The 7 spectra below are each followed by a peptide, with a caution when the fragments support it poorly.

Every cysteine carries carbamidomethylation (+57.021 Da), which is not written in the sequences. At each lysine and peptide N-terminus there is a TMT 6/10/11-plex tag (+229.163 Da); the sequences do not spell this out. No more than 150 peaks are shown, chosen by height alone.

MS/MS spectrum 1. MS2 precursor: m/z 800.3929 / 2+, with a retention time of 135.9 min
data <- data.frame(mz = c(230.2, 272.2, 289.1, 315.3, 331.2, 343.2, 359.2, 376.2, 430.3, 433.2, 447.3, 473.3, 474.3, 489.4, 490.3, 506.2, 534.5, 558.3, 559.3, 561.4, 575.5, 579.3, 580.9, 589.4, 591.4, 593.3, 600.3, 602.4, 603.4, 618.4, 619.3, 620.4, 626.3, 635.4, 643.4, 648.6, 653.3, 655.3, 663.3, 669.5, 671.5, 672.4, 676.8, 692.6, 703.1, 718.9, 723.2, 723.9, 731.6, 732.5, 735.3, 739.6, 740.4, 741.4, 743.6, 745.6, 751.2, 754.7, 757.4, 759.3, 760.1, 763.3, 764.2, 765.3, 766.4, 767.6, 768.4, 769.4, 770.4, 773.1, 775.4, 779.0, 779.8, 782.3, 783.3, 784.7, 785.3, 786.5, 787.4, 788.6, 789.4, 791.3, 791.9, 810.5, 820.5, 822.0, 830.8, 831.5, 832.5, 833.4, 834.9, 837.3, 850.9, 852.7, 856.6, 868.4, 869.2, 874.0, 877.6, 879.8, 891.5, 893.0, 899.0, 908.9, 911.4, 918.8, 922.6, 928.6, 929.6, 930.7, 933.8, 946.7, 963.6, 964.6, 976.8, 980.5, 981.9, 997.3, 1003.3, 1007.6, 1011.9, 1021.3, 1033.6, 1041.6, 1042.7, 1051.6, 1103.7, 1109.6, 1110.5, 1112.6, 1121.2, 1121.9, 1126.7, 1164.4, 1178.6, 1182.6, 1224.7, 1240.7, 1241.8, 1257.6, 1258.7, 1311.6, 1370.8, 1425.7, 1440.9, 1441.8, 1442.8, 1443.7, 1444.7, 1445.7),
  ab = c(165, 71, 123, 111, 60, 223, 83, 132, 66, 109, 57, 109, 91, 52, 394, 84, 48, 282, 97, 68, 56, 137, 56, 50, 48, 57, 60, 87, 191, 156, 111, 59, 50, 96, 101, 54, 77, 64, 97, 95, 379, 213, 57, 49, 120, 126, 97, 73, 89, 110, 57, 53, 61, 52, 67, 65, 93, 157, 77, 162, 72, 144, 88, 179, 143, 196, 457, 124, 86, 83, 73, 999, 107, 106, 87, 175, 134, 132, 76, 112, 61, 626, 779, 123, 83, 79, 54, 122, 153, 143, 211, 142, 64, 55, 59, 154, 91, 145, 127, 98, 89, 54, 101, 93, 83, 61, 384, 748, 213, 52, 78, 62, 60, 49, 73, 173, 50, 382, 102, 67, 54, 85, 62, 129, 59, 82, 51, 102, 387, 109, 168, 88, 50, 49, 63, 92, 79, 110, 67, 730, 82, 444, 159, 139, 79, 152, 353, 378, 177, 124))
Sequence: IFLCNSSMENR
Estimated probability: 99%
Neutral mass: 1598.771 Da
Marked peaks: 289.1 y2, 723.2 y6, 837.3 y7, 997.3 y8, 1110.5 y9, 1257.6 y10, 343.2 b1, 490.3 b2, 603.4 b3, 763.3 b4, 877.6 b5, 1051.6 b7, 1182.6 b8, 1311.6 b9, 1425.7 b10, 272.2 y2-NH3, 745.6 b4-H2O, 1033.6 b7-H2O, 315.3 a1, 575.5 a3, 791.3 p-H2O++, 764.2 b4 M+1, 1258.7 y10 M+1

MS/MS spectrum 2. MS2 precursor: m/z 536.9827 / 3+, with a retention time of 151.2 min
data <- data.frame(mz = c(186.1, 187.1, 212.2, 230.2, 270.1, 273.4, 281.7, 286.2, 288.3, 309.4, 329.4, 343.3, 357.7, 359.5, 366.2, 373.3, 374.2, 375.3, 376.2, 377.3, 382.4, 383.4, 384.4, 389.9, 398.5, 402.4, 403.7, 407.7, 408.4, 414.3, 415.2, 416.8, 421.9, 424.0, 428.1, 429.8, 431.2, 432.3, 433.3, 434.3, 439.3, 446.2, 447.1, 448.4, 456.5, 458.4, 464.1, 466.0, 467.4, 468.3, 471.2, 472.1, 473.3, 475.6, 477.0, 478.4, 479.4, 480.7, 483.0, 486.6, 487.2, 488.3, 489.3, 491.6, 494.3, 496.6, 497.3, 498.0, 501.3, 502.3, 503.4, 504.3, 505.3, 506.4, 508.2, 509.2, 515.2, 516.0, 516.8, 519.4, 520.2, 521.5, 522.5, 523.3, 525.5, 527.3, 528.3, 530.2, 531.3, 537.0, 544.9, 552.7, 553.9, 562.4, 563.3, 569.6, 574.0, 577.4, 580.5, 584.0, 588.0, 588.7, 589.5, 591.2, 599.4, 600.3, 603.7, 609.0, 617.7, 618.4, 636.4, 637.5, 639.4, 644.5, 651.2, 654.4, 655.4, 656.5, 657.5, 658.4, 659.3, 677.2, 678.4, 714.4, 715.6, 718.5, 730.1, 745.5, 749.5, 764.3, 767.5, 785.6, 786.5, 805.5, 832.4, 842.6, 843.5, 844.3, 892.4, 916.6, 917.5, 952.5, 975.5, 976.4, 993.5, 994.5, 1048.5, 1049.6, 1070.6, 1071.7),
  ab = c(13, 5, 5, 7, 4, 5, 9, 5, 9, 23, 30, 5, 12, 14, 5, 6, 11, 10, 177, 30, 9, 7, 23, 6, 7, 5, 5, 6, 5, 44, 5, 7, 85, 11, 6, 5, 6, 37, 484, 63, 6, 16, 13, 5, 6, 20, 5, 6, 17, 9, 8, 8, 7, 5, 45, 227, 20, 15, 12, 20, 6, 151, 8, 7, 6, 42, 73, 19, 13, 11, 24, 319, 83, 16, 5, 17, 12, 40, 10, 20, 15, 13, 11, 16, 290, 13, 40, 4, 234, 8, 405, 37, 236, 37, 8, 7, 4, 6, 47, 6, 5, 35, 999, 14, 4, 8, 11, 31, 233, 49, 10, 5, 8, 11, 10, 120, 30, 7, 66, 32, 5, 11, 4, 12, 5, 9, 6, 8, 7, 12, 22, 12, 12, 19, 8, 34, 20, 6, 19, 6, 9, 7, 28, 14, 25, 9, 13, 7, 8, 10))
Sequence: SNLIGQLDYK
Estimated probability: 99%
Neutral mass: 1607.926 Da
Marked peaks: 376.2 y1, 654.4 y3, 767.5 y4, 384.4 y4++, 477.0 y6++, 589.5 y8++, 657.5 b4, 842.6 b6, 421.9 b6++, 478.4 b7++, 617.7 b9++, 414.3 b2-NH3, 531.3 p-H2O+++, 377.3 y1 M+1, 415.2 b2-NH3 M+1, 655.4 y3 M+1, 658.4 b4 M+1, 843.5 b6 M+1

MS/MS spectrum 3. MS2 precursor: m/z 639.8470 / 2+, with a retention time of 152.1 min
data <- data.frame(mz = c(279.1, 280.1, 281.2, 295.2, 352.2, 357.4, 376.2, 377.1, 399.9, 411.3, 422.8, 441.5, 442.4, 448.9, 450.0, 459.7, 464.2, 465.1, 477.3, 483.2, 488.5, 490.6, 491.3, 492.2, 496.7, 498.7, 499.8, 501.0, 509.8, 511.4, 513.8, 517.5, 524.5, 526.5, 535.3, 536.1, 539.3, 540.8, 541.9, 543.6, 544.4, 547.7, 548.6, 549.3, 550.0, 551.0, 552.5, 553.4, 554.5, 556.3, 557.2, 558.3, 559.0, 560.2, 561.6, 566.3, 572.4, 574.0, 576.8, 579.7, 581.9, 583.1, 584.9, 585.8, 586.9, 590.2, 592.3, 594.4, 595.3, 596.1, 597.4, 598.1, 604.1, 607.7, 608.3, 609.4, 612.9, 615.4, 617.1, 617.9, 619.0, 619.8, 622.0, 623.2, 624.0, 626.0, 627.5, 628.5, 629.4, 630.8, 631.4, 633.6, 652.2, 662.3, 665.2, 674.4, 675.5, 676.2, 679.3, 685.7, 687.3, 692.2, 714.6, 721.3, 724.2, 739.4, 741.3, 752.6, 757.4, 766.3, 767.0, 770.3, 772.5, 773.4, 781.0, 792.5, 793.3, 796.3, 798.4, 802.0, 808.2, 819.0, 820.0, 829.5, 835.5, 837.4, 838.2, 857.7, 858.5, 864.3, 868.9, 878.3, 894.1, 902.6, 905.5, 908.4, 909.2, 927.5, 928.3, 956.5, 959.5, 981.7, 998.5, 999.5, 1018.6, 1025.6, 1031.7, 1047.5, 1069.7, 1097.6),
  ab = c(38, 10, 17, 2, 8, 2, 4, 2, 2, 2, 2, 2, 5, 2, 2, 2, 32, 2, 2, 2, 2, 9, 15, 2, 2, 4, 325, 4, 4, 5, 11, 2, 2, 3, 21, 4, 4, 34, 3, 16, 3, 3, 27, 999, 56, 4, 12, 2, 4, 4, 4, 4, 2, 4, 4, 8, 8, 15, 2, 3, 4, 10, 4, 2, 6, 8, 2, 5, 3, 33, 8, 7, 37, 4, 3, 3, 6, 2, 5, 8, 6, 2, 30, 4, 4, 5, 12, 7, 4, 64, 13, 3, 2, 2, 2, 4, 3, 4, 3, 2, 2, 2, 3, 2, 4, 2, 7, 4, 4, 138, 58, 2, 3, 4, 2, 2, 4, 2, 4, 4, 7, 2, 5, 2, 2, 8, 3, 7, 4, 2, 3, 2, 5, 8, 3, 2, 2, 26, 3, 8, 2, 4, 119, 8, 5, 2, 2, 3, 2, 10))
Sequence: LVNANGEAVY
Estimated probability: 90%
Neutral mass: 1277.679 Da
Marked peaks: 927.5 b7, 998.5 b8, 464.2 y4-NH3, 630.8 p-H2O++, 465.1 y4-NH3 M+1, 928.3 b7 M+1, 999.5 b8 M+1

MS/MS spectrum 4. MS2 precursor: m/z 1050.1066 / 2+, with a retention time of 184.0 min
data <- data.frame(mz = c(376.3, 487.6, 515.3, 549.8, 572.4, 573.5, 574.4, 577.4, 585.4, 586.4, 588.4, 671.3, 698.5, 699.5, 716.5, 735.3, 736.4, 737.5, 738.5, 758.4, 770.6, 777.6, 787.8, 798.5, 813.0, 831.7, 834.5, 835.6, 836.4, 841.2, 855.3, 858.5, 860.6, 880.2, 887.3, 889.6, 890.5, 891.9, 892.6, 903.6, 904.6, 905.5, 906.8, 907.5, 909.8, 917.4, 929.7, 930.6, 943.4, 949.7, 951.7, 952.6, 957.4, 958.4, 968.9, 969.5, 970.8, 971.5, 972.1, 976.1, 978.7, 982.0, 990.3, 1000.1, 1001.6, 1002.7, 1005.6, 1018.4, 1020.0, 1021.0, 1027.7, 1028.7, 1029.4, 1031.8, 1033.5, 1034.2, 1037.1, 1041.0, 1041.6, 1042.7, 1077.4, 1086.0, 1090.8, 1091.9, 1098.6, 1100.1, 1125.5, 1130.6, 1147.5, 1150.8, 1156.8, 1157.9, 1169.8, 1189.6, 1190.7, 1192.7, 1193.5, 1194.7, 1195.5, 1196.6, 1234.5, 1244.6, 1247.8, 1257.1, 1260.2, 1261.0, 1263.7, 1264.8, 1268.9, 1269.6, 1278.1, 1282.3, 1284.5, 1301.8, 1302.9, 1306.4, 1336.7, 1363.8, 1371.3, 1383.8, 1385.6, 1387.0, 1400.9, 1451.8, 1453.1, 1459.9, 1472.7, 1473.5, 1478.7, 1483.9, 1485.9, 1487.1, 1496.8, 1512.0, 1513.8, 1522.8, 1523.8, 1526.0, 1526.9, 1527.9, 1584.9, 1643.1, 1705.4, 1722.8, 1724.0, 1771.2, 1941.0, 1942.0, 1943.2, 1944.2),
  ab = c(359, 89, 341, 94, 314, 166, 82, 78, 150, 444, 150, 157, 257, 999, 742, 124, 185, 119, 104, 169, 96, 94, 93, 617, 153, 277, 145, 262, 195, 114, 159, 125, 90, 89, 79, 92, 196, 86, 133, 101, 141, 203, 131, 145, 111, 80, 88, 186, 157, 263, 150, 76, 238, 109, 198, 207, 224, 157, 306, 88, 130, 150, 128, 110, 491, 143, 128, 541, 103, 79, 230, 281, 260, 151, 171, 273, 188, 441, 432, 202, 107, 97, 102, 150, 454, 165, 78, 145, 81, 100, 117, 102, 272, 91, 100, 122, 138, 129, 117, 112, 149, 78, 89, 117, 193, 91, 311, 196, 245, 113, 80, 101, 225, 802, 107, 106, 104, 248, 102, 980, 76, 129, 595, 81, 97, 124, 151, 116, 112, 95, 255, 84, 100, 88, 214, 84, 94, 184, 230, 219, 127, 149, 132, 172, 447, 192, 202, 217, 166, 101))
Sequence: VGEALVGNEAVDQLVK
Estimated probability: 99%
Neutral mass: 2098.199 Da
Marked peaks: 376.3 y1, 588.4 y3, 716.5 y4, 831.7 y5, 930.6 y6, 1001.6 y7, 1130.6 y8, 1244.6 y9, 1301.8 y10, 1400.9 y11, 1513.8 y12, 1584.9 y13, 1771.2 y15, 515.3 b3, 586.4 b4, 699.5 b5, 798.5 b6, 969.5 b8, 1098.6 b9, 1169.8 b10, 1268.9 b11, 1383.8 b12, 1512.0 b13, 1724.0 b15, 698.5 y4-H2O, 770.6 a6, 1041.0 p-H2O++, 1002.7 y7 M+1, 1302.9 y10 M+1

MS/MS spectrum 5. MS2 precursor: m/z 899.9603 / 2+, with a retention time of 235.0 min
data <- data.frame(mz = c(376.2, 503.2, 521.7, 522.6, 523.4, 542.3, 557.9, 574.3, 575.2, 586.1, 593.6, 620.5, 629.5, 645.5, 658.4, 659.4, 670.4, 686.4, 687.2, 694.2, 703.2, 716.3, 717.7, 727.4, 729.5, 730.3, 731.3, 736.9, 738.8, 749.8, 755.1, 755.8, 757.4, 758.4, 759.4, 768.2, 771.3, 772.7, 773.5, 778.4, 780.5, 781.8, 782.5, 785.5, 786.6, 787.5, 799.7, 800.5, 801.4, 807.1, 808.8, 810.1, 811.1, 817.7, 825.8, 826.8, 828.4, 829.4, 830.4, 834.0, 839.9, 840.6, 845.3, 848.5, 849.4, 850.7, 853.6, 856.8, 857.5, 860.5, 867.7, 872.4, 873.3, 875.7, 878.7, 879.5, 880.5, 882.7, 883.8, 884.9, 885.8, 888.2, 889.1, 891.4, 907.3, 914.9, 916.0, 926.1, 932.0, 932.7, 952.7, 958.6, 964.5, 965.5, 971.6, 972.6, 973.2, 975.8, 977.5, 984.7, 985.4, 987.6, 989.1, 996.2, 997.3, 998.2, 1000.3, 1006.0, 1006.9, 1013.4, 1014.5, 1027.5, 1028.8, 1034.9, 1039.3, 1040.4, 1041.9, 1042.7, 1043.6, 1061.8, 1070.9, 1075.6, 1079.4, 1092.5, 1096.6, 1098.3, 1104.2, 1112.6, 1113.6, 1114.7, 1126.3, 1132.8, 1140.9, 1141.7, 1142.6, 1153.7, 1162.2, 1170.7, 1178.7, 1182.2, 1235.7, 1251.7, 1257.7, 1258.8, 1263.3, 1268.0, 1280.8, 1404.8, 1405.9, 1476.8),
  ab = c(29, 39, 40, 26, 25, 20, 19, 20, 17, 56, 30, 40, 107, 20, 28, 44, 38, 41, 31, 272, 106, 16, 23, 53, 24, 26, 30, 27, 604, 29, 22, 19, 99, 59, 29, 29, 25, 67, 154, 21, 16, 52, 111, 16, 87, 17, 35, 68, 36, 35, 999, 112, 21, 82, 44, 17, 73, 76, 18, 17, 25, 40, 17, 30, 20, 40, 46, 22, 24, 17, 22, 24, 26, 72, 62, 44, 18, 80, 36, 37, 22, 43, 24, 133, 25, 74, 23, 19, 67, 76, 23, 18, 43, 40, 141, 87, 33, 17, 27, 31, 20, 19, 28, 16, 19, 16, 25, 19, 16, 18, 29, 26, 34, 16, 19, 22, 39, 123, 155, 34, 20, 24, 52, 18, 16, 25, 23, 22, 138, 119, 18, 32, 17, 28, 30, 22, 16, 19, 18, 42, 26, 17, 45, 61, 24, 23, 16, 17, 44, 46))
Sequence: LSDLQNAAAGSFASAF
Estimated probability: 90%
Neutral mass: 1797.906 Da
Marked peaks: 629.5 y6, 686.4 y7, 757.4 y8, 828.4 y9, 1141.7 y12, 658.4 b4, 786.6 b5, 971.6 b7, 1042.7 b8, 1113.6 b9, 1257.7 b11, 882.7 b6-H2O, 758.4 y8 M+1, 787.5 b5 M+1, 883.8 b6-H2O M+1, 972.6 b7 M+1, 1114.7 b9 M+1

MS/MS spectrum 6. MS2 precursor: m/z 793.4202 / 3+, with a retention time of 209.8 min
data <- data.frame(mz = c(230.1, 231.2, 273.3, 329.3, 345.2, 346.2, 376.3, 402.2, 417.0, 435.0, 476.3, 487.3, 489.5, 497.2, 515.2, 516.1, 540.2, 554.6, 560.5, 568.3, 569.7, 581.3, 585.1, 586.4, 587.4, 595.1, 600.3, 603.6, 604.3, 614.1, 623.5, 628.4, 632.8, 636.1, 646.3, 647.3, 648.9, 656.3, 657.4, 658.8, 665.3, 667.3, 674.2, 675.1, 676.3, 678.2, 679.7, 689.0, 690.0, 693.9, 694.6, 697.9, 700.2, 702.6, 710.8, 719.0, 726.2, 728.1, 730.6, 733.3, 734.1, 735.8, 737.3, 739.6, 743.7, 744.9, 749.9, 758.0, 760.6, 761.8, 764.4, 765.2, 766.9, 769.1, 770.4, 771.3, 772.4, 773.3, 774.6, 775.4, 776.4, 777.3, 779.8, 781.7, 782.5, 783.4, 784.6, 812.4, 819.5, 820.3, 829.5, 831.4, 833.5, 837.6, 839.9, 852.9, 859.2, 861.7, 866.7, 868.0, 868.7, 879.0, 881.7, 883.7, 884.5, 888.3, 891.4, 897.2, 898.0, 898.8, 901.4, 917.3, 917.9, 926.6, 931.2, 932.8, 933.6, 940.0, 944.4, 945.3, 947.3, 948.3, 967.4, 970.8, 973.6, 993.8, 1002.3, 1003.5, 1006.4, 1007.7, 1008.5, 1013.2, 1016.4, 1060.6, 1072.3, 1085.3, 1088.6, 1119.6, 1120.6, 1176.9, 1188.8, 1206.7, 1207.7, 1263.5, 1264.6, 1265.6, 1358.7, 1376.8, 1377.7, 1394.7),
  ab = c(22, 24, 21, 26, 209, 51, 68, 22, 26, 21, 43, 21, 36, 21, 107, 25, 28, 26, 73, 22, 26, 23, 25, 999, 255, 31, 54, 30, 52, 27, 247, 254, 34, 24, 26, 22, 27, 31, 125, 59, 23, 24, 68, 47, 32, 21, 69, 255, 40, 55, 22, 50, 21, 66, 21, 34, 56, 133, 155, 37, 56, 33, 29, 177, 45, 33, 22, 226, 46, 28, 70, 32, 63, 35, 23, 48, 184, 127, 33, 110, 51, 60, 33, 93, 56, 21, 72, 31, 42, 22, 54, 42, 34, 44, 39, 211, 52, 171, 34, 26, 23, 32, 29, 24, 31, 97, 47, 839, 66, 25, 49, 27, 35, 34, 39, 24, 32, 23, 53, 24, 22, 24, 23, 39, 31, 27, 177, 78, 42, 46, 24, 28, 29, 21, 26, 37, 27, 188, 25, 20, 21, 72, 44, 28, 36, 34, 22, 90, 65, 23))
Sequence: VFNN(deam)DADLSGITEDAPLK
Estimated probability: 45%
Runners-up: VFN(deam)NDADLSGITEDAPLK [45%]
Positional isomers that this scan does not fully resolve.
Neutral mass: 2377.239 Da
Marked peaks under the best match: 376.3 y1, 586.4 y3, 657.4 y4, 772.4 y5, 901.4 y6, 476.3 b2, 891.4 b6, 1006.4 b7, 1119.6 b8, 1263.5 b10, 1376.8 b11, 689.0 b11++, 739.6 b12++, 861.7 b14++, 897.2 b15++, 623.5 b10-H2O++, 730.6 b12-H2O++, 1002.3 b17++ or y7, 587.4 y3 M+1, 1120.6 b8 M+1, 1377.7 b11 M+1

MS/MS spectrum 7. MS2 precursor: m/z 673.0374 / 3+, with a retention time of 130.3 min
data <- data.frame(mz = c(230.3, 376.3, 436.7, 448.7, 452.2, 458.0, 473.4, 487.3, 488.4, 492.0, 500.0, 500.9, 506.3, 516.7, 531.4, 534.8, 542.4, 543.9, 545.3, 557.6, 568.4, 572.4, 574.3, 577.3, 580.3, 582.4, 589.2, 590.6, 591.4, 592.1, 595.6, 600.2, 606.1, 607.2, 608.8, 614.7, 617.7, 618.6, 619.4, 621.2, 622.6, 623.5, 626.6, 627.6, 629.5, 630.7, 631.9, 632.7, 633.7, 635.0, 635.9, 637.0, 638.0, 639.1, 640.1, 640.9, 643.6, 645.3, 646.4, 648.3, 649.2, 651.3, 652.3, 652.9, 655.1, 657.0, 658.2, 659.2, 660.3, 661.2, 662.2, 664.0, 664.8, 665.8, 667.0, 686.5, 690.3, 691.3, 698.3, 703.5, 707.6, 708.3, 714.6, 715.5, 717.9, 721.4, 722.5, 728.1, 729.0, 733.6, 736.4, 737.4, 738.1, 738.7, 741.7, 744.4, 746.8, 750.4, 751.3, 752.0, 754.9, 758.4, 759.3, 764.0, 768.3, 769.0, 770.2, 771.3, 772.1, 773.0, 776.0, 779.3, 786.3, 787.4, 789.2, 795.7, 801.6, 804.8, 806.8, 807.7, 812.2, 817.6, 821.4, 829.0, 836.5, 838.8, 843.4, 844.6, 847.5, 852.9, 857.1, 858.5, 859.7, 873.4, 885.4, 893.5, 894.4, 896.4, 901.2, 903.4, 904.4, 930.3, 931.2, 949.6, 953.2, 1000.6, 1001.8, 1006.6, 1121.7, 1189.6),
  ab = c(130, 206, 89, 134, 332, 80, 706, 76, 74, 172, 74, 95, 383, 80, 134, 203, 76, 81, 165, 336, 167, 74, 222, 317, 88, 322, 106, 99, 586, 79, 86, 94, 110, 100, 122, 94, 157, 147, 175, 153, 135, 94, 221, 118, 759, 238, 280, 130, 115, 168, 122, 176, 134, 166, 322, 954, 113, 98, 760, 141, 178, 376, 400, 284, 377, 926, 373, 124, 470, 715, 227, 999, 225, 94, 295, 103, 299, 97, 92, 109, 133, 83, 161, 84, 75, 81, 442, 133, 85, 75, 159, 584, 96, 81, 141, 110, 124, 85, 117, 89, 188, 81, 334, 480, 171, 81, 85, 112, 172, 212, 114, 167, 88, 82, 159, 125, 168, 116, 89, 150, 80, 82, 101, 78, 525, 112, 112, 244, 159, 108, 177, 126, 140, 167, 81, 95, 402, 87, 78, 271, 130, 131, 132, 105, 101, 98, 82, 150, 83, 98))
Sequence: AEDITHN(deam)GIVYTPK
Estimated probability: 98%
Neutral mass: 2016.090 Da
Marked peaks: 376.3 y1, 473.4 y2, 574.3 y3, 737.4 y4, 836.5 y5, 949.6 y6, 1006.6 y7, 1121.7 y8, 545.3 b3, 759.3 b5, 896.4 b6, 506.3 b7++, 534.8 b8++, 591.4 b9++, 640.9 b10++, 722.5 b11++, 773.0 b12++, 821.4 b13++

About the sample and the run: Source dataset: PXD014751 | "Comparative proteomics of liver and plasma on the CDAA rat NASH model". The sample under study is from Rattus norvegicus. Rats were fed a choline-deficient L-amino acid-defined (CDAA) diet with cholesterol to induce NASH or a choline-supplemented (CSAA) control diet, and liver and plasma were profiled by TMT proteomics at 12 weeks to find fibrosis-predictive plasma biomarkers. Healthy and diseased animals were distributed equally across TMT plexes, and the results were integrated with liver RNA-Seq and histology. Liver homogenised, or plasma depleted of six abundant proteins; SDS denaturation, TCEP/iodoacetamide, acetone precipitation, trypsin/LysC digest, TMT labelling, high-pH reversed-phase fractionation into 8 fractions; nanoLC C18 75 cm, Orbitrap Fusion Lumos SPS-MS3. The sample: strain: Han Wistar (RjHan:WI); time: 12 weeks on diet; diet: CDAA and CSAA animals mixed in one TMT plex. Cleaved with trypsin. Fragmentation was carried out by CID, with Orbitrap Fusion Lumos as the instrument. Low-resolution MS/MS; allow 0.5 m/z on fragment masses.